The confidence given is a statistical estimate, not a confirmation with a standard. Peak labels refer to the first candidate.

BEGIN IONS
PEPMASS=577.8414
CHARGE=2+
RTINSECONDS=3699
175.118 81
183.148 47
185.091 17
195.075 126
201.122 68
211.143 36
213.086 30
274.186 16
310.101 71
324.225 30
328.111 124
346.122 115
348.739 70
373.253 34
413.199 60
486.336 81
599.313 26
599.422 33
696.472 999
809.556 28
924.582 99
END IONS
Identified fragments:
ion	m/z
y1	175.118
y2	274.186
y3	373.253
y4	486.336
y5	599.422
y6	696.472
y6^2	348.739
y7	809.556
y8	924.582
b3	346.122
b2-H2O	213.086
b3-H2O	328.111
IP-CO internal	183.148
IP internal	211.143
IPL internal	324.225
First choice: ETDIPLLVVR - 99%
Modified residues: none | Molecular formula: C52H91N13O16 | Intensity explained: 83% | Order taken from the database: E1-T2

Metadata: Enzymatic digestion was performed using trypsin. The spectra were recorded on Q Exactive.